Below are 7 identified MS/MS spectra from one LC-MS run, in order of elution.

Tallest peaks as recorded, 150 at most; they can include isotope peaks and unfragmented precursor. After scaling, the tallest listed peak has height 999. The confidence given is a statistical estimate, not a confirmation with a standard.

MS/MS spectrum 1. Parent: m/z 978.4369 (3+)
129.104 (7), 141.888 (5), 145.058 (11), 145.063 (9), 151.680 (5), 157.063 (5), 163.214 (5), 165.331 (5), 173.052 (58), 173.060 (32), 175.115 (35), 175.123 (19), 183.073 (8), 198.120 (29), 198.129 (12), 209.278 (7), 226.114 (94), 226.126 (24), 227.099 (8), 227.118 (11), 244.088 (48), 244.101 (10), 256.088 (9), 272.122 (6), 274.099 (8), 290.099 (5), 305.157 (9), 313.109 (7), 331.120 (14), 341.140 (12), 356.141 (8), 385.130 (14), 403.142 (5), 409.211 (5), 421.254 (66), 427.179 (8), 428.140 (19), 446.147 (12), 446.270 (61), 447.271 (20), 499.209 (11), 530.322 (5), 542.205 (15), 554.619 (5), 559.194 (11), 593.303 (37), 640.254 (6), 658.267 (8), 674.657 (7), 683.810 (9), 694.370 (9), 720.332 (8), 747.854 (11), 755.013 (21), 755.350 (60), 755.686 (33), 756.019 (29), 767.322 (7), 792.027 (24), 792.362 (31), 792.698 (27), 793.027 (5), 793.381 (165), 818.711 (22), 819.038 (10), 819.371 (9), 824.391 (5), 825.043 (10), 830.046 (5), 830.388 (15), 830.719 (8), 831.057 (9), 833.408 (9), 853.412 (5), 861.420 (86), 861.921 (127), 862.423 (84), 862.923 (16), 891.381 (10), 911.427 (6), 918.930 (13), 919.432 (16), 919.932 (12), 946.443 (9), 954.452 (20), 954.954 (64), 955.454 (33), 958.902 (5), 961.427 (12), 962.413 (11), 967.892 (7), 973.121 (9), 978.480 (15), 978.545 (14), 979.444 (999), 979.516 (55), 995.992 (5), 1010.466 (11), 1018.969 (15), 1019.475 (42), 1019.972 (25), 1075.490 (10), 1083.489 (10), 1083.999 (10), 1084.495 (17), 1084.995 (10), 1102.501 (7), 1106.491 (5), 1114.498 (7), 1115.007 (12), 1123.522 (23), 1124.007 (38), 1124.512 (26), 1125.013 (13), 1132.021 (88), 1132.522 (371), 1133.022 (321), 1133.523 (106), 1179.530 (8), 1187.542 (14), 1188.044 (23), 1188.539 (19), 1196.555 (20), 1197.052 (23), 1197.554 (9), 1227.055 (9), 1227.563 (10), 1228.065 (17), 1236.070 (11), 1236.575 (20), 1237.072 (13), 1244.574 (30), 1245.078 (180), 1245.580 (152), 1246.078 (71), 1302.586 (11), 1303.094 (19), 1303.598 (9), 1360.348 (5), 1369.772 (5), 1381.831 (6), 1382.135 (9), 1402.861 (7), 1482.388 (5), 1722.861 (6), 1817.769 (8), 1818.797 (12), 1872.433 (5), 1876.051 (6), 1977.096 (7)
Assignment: [Carbamyl]-EASDPQPEEADGGLKSWRESC[Carbamidomethyl]DSALR
How sure: fairly high
Peak identities: y1+ at 175.115 | y4+ at 446.270 | y11++ at 683.810 | y12++ at 747.854 | y15++ at 861.420 | y16++ at 918.930 | y17++ at 954.452 | y18++ at 1018.969 | y19++ at 1083.489 | y20++ at 1132.021 | y22++ at 1244.574 | b1+ at 173.052 | b2+ at 244.088 | b3+ at 331.120 | b4+ at 446.147 | y9-H2O+ at 1075.490 | y14-NH3++ at 824.391 | y18-NH3++ at 1010.466 | y20-NH3++ at 1123.522 | y21-NH3++ at 1187.542 | y22-NH3++ at 1236.070 | b3-H2O+ at 313.109 | b4-H2O+ at 428.140 | a1+ at 145.063 | y4+ iso1 at 447.271 | y15++ iso1 at 861.921 | y15++ iso2 at 862.423 | y15++ iso3 at 862.923 | y16++ iso1 at 919.432 | y16++ iso2 at 919.932 | y19++ iso1 at 1083.999 | y19++ iso2 at 1084.495 | y19++ iso3 at 1084.995 | y21-NH3++ iso1 at 1188.044 | y21-NH3++ iso2 at 1188.539 | y22-NH3++ iso1 at 1236.575 | y22-NH3++ iso2 at 1237.072

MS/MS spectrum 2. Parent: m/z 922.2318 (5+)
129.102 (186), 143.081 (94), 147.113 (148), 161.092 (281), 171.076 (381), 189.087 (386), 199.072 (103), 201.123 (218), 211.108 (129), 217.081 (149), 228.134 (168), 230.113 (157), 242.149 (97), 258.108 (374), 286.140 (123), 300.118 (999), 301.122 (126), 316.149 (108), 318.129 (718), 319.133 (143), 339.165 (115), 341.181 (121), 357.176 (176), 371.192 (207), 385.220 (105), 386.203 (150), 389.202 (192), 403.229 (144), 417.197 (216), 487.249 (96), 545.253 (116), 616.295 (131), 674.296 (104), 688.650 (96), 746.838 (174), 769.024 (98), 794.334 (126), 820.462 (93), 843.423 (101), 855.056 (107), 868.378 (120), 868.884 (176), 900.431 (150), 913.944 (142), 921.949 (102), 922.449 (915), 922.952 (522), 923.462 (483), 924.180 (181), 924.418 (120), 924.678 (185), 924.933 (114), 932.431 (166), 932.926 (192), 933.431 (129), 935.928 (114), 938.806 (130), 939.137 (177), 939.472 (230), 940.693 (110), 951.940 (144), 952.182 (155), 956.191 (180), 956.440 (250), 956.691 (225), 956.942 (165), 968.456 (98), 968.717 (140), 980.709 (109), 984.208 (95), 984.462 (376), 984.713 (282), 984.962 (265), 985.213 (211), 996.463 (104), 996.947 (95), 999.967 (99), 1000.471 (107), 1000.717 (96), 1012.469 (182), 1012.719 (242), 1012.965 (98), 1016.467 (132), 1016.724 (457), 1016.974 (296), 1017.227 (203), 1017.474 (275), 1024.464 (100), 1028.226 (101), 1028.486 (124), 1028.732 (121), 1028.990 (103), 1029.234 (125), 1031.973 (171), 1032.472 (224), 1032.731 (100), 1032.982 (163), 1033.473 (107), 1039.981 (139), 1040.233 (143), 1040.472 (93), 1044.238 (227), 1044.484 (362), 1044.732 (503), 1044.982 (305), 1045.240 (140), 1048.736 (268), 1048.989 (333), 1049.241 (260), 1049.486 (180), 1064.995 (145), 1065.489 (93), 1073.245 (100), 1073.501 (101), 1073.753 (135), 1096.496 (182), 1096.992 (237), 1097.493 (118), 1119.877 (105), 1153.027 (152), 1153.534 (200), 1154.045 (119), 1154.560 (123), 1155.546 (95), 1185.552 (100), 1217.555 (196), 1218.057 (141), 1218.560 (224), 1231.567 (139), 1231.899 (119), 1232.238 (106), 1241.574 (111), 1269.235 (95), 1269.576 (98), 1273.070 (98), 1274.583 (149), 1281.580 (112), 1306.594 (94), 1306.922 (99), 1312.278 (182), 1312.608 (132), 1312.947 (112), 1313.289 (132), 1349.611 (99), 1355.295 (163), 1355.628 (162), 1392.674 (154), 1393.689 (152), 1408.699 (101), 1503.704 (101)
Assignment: TSEVQELQNDLDRETSSLQELEAQKQDAQDRLDEM[Oxidation]DQQK
How sure: fairly high
Peak identities: y1+ at 147.113 | y3+ at 403.229 | y6+ at 794.334 | y12++ at 746.838 | y14++ at 868.378 | y15++ at 932.431 | y16++ at 996.463 | y17++ at 1031.973 | y18++ at 1096.496 | y19++ at 1153.027 | y19+++ at 769.024 | y20++ at 1217.555 | y21++ at 1281.580 | y31+++ at 1231.567 | b2+ at 189.087 | b3+ at 318.129 | b4+ at 417.197 | b5+ at 545.253 | b6+ at 674.296 | y1-H2O+ at 129.102 | y3-H2O+ at 385.220 | y3-NH3+ at 386.203 | y15-CH4SO++ at 900.431 | y20-CH4SO++ at 1185.552 | y21-NH3++ at 1273.070 | b2-H2O+ at 171.076 | b3-H2O+ at 300.118 | a2+ at 161.092 | a4+ at 389.202 | int(SEV) at 316.149 | int(EVQ-H2O) at 339.165 | int(EVQ) at 357.176 | int(QEL) at 371.192 | b3-H2O+ iso1 at 301.122 | b3+ iso1 at 319.133 | y14++ iso1 at 868.884 | y15++ iso1 at 932.926 | y15++ iso2 at 933.431 | y17++ iso1 at 1032.472 | y17++ iso2 at 1032.982 | y18++ iso1 at 1096.992 | y18++ iso2 at 1097.493 | y19++ iso1 at 1153.534 | y19++ iso2 at 1154.045 | y20++ iso1 at 1218.057 | y20++ iso2 at 1218.560 | y31+++ iso1 at 1231.899 | y31+++ iso2 at 1232.238

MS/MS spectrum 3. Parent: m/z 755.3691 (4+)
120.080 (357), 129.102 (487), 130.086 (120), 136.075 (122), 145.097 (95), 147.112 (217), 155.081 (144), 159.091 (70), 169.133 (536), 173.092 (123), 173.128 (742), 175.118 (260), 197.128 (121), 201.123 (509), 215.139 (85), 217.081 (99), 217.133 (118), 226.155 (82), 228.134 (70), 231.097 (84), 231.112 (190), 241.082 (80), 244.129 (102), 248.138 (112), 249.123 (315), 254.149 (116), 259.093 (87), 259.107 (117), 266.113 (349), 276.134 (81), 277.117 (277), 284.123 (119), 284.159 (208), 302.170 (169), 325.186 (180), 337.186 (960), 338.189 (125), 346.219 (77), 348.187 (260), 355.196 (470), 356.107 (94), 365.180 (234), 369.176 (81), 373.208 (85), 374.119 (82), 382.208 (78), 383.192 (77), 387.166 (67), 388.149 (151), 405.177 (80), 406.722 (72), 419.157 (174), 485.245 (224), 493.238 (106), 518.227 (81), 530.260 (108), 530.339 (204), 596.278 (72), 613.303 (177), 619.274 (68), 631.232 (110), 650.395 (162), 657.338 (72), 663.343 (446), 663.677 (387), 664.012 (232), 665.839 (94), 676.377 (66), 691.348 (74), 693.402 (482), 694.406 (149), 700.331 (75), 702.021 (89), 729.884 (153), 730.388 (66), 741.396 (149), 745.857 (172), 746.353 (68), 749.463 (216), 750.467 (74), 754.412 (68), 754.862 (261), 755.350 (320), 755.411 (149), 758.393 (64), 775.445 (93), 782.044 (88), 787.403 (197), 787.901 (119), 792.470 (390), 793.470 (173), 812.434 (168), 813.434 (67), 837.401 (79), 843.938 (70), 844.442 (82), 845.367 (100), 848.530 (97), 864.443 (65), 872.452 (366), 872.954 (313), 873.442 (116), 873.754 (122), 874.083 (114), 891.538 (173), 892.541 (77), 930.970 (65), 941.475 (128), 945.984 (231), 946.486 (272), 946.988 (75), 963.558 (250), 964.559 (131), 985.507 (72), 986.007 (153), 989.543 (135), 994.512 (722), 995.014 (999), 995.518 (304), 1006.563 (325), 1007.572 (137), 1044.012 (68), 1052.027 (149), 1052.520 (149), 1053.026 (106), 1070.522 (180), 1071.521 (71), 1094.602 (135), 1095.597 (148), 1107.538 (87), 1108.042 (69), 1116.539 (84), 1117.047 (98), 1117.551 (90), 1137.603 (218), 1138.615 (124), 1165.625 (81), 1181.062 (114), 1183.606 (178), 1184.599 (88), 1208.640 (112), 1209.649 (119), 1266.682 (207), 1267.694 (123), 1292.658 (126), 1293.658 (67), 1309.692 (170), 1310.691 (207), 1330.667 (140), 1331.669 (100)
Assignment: EGPVQFEEDPFGLDKFLEEAKQHGGSK
How sure: high
Peak identities: y1+ at 147.112 | y4+ at 348.187 | y5+ at 485.245 | y6+ at 613.303 | y7+ at 741.396 | y8+ at 812.434 | y8++ at 406.722 | y9+ at 941.475 | y10+ at 1070.522 | y11+ at 1183.606 | y12+ at 1330.667 | y12++ at 665.839 | y13++ at 729.884 | y14++ at 787.403 | y15++ at 843.938 | y16++ at 872.452 | y17++ at 945.984 | y18++ at 994.512 | y18+++ at 663.343 | y19++ at 1052.027 | y20++ at 1116.539 | y21++ at 1181.062 | b3+ at 284.123 | b4+ at 383.192 | y1-H2O+ at 129.102 | y1-NH3+ at 130.086 | y6-NH3+ at 596.278 | y18-H2O++ at 985.507 | y18-NH3++ at 986.007 | y20-H2O++ at 1107.538 | b3-H2O+ at 266.113 | b4-H2O+ at 365.180 | b5-H2O+ at 493.238 | a4+ at 355.196 | int(GPV) at 254.149 | int(PVQ) at 325.186 | int(EED-H2O) at 356.107 | int(EED) at 374.119 | int(GPVQ) at 382.208 | int(QFE-H2O) at 387.166 | int(QFE) at 405.177 | int(PFGLD) at 530.260 | imm(F) at 120.080 | y18+++ iso1 at 663.677 | y18+++ iso2 at 664.012 | y13++ iso1 at 730.388 | y14++ iso1 at 787.901 | y8+ iso1 at 813.434 | y15++ iso1 at 844.442 | y16++ iso1 at 872.954 | y17++ iso1 at 946.486 | y17++ iso2 at 946.988 | y18++ iso1 at 995.014 | y18++ iso2 at 995.518 | y10+ iso1 at 1071.521 | y20-H2O++ iso1 at 1108.042 | y20++ iso1 at 1117.047 | y20++ iso2 at 1117.551 | y12+ iso1 at 1331.669

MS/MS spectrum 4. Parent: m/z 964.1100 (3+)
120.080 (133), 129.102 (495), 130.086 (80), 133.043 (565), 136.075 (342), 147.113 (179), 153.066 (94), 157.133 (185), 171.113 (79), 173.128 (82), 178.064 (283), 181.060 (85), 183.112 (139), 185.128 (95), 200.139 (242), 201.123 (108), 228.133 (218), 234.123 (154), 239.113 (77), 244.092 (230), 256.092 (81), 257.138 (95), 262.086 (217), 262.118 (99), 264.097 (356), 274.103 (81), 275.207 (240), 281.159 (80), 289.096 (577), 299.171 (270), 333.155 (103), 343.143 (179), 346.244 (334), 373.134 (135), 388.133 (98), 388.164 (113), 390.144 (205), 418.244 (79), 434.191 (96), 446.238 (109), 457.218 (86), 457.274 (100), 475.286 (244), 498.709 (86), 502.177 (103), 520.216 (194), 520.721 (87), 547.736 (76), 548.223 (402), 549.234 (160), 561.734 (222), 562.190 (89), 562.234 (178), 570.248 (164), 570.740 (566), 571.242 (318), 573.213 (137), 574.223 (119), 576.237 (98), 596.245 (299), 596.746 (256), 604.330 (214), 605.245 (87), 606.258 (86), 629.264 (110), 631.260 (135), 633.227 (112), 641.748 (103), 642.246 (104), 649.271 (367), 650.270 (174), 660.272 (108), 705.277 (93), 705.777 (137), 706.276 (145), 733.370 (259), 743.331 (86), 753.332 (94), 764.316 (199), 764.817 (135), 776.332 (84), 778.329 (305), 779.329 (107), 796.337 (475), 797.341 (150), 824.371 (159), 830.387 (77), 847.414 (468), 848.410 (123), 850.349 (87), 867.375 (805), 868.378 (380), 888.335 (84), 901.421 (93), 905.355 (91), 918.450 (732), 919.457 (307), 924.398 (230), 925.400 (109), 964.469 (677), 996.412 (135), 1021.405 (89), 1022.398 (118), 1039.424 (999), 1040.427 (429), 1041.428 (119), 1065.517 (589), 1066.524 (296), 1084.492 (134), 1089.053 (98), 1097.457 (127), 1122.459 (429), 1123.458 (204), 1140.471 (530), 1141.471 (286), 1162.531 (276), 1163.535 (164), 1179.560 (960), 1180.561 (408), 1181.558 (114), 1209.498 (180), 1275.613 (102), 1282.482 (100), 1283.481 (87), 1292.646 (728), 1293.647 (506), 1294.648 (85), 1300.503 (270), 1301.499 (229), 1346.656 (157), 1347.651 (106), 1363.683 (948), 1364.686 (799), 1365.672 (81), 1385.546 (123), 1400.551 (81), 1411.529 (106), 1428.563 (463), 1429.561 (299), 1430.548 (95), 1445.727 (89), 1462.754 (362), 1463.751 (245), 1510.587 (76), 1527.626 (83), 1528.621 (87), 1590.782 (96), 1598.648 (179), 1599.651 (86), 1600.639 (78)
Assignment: [Carbamyl]-GYFHTFAGDTC[Carbamidomethyl]QVALNFANEEEAKK
How sure: high
Peak identities: y1+ at 147.113 | y2+ at 275.207 | y3+ at 346.244 | y4+ at 475.286 | y5+ at 604.330 | y6+ at 733.370 | y7+ at 847.414 | y8+ at 918.450 | y9+ at 1065.517 | y10+ at 1179.560 | y11+ at 1292.646 | y12+ at 1363.683 | y13+ at 1462.754 | b2+ at 264.097 | b4+ at 548.223 | b5+ at 649.271 | b6+ at 796.337 | b7+ at 867.375 | b7++ at 434.191 | b8+ at 924.398 | b9+ at 1039.424 | b9++ at 520.216 | b10+ at 1140.471 | b10++ at 570.740 | b11+ at 1300.503 | b12+ at 1428.563 | b13+ at 1527.626 | b13++ at 764.316 | y1-H2O+ at 129.102 | y1-NH3+ at 130.086 | y4-H2O+ at 457.274 | y7-NH3+ at 830.387 | y8-NH3+ at 901.421 | y10-NH3+ at 1162.531 | y11-NH3+ at 1275.613 | y12-NH3+ at 1346.656 | y13-NH3+ at 1445.727 | b5-H2O+ at 631.260 | b6-H2O+ at 778.329 | b9-H2O+ at 1021.405 | b10-H2O+ at 1122.459 | b10-H2O++ at 561.734 | b11-H2O+ at 1282.482 | b11-H2O++ at 641.748 | b12-NH3+ at 1411.529 | b12-H2O++ at 705.777 | b12-NH3++ at 706.276 | int(AL-CO) at 157.133 | int(VA) at 171.113 | int(AL) at 185.128 | int(AK) at 200.139 | int(QV) at 228.133 | int(NF-CO) at 234.123 | int(HT) at 239.113 | int(NE) at 244.092 | int(GDT-H2O) at 256.092 | int(TC[Carbamidomethyl]) at 262.086 | int(NF) at 262.118 | int(GDT) at 274.103 | int(C[Carbamidomethyl]Q) at 289.096 | int(QVA) at 299.171 | int(NFA) at 333.155 | int(NEE) at 373.134 | int(EEE) at 388.133 | int(C[Carbamidomethyl]QV) at 388.164 | int(TC[Carbamidomethyl]Q) at 390.144 | int(ALNF) at 446.238 | int(HTFA) at 457.218 | int(NEEE) at 502.177 | imm(F) at 120.080 | imm(C(cam)) at 133.043 | imm(Y) at 136.075 | b9++ iso1 at 520.721 | b10-H2O++ iso1 at 562.234 | b10++ iso1 at 571.242 | b11-H2O++ iso1 at 642.246 | b5+ iso1 at 650.270 | b13++ iso1 at 764.817 | b6-H2O+ iso1 at 779.329 | b6+ iso1 at 797.341 | y7+ iso1 at 848.410 | b7+ iso1 at 868.378 | y8+ iso1 at 919.457 | b8+ iso1 at 925.400 | b9+ iso1 at 1040.427 | b9+ iso2 at 1041.428 | y9+ iso1 at 1066.524 | b10-H2O+ iso1 at 1123.458 | b10+ iso1 at 1141.471 | y10-NH3+ iso1 at 1163.535 | y10+ iso1 at 1180.561 | y10+ iso2 at 1181.558 | b11-H2O+ iso1 at 1283.481 | y11+ iso1 at 1293.647 | y11+ iso2 at 1294.648 | b11+ iso1 at 1301.499 | y12-NH3+ iso1 at 1347.651 | y12+ iso1 at 1364.686 | b12+ iso1 at 1429.561 | y13+ iso1 at 1463.751 | b13+ iso1 at 1528.621

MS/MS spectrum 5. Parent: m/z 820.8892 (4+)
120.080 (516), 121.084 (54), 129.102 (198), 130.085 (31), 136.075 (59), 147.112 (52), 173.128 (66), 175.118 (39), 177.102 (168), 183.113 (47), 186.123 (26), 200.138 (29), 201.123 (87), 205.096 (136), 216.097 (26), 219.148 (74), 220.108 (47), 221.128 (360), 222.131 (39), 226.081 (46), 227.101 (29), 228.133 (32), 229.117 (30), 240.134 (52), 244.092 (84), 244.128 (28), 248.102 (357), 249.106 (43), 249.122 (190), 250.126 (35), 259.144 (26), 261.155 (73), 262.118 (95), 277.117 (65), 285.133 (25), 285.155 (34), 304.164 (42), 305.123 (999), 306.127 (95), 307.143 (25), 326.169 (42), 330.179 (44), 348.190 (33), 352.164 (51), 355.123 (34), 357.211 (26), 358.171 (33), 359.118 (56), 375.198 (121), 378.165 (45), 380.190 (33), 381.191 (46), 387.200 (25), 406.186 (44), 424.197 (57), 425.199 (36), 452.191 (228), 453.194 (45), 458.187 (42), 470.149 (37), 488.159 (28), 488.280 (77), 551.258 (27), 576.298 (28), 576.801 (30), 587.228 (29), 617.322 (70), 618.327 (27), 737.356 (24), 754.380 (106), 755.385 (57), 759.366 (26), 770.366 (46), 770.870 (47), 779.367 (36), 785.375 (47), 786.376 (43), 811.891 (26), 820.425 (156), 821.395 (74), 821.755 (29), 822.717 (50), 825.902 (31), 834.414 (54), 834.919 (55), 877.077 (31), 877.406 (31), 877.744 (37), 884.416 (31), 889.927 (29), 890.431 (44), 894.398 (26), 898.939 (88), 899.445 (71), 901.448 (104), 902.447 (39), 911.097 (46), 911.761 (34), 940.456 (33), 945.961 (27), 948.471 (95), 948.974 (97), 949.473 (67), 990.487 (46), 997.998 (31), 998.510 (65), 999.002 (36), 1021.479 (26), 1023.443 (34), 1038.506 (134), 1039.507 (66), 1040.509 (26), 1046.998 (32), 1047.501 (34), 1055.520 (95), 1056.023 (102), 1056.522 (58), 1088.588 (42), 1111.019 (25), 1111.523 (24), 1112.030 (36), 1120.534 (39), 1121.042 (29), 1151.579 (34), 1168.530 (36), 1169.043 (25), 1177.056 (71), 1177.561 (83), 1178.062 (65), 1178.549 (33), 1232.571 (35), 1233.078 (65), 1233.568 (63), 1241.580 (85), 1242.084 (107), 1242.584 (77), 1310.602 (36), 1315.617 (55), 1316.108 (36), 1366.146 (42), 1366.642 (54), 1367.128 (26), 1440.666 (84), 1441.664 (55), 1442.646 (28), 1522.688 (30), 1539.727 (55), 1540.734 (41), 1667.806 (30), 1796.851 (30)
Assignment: [Carbamyl]-GFGFVTFENEDVVEKVC[Carbamidomethyl]EIHFHEINNK
How sure: high
Peak identities: y1+ at 147.112 | y2+ at 261.155 | y3+ at 375.198 | y4+ at 488.280 | y5+ at 617.322 | y6+ at 754.380 | y7+ at 901.448 | y8+ at 1038.506 | y9+ at 1151.579 | y9++ at 576.298 | y11+ at 1440.666 | y12+ at 1539.727 | y12++ at 770.366 | y13+ at 1667.806 | y13++ at 834.414 | y14+ at 1796.851 | y14++ at 898.939 | y15++ at 948.471 | y16++ at 997.998 | y17++ at 1055.520 | y19++ at 1177.056 | y20++ at 1241.580 | y21+++ at 877.077 | b2+ at 248.102 | b3+ at 305.123 | b4+ at 452.191 | b5+ at 551.258 | y1-H2O+ at 129.102 | y1-NH3+ at 130.085 | y2-NH3+ at 244.128 | y3-NH3+ at 358.171 | y6-NH3+ at 737.356 | y7-NH3+ at 884.416 | y8-NH3+ at 1021.479 | y12-NH3+ at 1522.688 | y13-NH3++ at 825.902 | y14-H2O++ at 889.927 | y14-NH3++ at 890.431 | y17-NH3++ at 1046.998 | y20-H2O++ at 1232.571 | y20-NH3++ at 1233.078 | a2+ at 220.108 | a4+ at 424.197 | int(VT-CO) at 173.128 | int(FG-CO) at 177.102 | int(VT-H2O) at 183.113 | int(IN-CO) at 200.138 | int(VT) at 201.123 | int(FG) at 205.096 | int(EN-CO) at 216.097 | int(TF-CO) at 221.128 | int(EN-H2O) at 226.081 | int(IN) at 228.133 | int(VE) at 229.117 | int(EN) at 244.092 | int(TF) at 249.122 | int(FE) at 277.117 | int(HF) at 285.133 | int(GFV) at 304.164 | int(FVT-H2O) at 330.179 | int(FVT) at 348.190 | int(FGF) at 352.164 | int(VEK) at 357.211 | int(NED) at 359.118 | int(TFE) at 378.165 | int(EIH) at 380.190 | int(NEDV) at 458.187 | int(ENED) at 488.159 | imm(F) at 120.080 | imm(F) iso1 at 121.084 | int(TF-CO) iso1 at 222.131 | b2+ iso1 at 249.106 | int(TF) iso1 at 250.126 | b3+ iso1 at 306.127 | b4+ iso1 at 453.194 | y9++ iso1 at 576.801 | y5+ iso1 at 618.327 | y6+ iso1 at 755.385 | y12++ iso1 at 770.870 | y13++ iso1 at 834.919 | y21+++ iso1 at 877.406 | y21+++ iso2 at 877.744 | y14++ iso1 at 899.445 | y7+ iso1 at 902.447 | y15++ iso1 at 948.974 | y15++ iso2 at 949.473 | y8+ iso1 at 1039.507 | y8+ iso2 at 1040.509 | y17-NH3++ iso1 at 1047.501 | y17++ iso1 at 1056.023 | y17++ iso2 at 1056.522 | y19++ iso1 at 1177.561 | y19++ iso2 at 1178.062 | y20++ iso1 at 1242.084 | y20++ iso2 at 1242.584 | y11+ iso1 at 1441.664 | y12+ iso1 at 1540.734

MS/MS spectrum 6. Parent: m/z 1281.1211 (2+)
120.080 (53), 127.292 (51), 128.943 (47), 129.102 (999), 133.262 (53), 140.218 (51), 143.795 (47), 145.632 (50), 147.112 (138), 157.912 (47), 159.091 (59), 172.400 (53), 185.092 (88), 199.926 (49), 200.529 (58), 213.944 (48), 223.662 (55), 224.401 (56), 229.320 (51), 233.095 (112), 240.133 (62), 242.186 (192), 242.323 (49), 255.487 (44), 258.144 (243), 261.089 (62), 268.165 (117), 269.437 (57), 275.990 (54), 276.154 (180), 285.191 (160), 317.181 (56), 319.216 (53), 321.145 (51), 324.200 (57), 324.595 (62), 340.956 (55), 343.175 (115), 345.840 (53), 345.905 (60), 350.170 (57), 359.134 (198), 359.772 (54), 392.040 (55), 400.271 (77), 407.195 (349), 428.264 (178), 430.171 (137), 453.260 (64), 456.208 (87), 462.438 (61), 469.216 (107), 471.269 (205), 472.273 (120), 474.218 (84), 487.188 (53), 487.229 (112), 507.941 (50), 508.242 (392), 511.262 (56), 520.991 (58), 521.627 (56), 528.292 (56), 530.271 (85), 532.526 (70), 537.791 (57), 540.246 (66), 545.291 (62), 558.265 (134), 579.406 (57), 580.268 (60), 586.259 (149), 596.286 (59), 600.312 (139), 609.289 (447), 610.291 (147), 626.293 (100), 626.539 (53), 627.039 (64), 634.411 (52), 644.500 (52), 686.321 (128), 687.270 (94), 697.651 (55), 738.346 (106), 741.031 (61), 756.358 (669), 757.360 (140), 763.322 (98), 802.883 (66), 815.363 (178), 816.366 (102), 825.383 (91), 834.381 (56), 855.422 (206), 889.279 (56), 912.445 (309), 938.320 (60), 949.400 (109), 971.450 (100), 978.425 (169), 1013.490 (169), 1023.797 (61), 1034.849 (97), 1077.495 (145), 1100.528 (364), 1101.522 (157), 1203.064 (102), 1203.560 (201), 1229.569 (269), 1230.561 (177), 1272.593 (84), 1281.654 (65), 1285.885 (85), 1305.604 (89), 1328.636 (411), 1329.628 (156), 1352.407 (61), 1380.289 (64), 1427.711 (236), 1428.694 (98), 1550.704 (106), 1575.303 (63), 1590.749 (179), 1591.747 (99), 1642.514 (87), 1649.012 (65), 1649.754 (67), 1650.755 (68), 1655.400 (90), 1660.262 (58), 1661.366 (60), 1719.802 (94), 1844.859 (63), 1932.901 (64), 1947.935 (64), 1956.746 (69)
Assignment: [Carbamyl]-IKWGDAGAEYVVESTGVFTTMEK
How sure: high
Peak identities: y1+ at 147.112 | y2+ at 276.154 | y3+ at 407.195 | y4+ at 508.242 | y5+ at 609.289 | y6+ at 756.358 | y7+ at 855.422 | y8+ at 912.445 | y9+ at 1013.490 | y10+ at 1100.528 | y11+ at 1229.569 | y12+ at 1328.636 | y13+ at 1427.711 | y14+ at 1590.749 | y15+ at 1719.802 | y22++ at 1203.064 | b2+ at 285.191 | b3+ at 471.269 | b4+ at 528.292 | b9+ at 971.450 | b15+ at 1649.754 | b15++ at 825.383 | y2-H2O+ at 258.144 | y6-H2O+ at 738.346 | b2-NH3+ at 268.165 | b3-H2O+ at 453.260 | b4-NH3+ at 511.262 | b5-NH3+ at 626.293 | a1+ at 129.102 | precursor-NH3++ at 1272.593 | int(TM) at 233.095 | int(ME) at 261.089 | int(FTT) at 350.170 | int(WGD) at 359.134 | int(WGDA) at 430.171 | int(KWGD) at 487.229 | imm(F) at 120.080 | imm(W) at 159.091 | b3+ iso1 at 472.273 | y5+ iso1 at 610.291 | y6+ iso1 at 757.360 | y10+ iso1 at 1101.522 | y22++ iso1 at 1203.560 | y12+ iso1 at 1329.628 | y14+ iso1 at 1591.747 | b15+ iso1 at 1650.755

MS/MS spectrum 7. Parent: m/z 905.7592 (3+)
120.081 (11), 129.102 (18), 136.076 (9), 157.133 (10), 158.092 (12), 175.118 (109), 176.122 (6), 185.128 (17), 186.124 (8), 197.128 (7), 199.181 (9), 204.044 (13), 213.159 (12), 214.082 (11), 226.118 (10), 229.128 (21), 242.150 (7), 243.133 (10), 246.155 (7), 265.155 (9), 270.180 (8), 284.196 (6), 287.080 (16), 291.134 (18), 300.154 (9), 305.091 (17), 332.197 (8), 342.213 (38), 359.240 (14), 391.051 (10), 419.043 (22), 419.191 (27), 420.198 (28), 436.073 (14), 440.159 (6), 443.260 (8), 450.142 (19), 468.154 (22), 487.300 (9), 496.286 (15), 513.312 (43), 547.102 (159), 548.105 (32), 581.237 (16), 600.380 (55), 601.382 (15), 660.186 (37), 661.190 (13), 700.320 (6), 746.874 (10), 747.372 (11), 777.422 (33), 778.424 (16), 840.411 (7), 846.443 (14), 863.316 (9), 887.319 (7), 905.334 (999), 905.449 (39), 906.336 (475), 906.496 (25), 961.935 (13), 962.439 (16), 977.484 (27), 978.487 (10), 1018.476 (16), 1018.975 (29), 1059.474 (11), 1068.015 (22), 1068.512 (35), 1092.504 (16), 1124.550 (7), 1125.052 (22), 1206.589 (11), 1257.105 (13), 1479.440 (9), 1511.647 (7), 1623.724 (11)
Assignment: [Carbamyl]-C[Carbamidomethyl]TYLVLDEADRMLDMGFEPQIR
How sure: high
Peak identities: y1+ at 175.118 | y4+ at 513.312 | y7+ at 846.443 | y8+ at 977.484 | y9+ at 1092.504 | y12++ at 746.874 | y16++ at 961.935 | y17++ at 1018.476 | y18++ at 1068.015 | y19++ at 1124.550 | b1+ at 204.044 | b2+ at 305.091 | b3+ at 468.154 | b4+ at 581.237 | y1-NH3+ at 158.092 | y4-NH3+ at 496.286 | b2-H2O+ at 287.080 | b3-H2O+ at 450.142 | a3+ at 440.159 | imm(F) at 120.081 | imm(Y) at 136.076 | y1+ iso1 at 176.122 | y12++ iso1 at 747.372 | y16++ iso1 at 962.439 | y8+ iso1 at 978.487 | y17++ iso1 at 1018.975 | y18++ iso1 at 1068.512

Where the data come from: Material from Homo sapiens was analysed. Conditions of this sample: clinical group: histologically normal; time: fetal; material: testis; extract: basic reversed-phase peptide fractionation; method: basic reversed-phase fractionation, LTQ Orbitrap Elite; fraction: 12. Cleaved with trypsin. MS2 fragmentation method: HCD.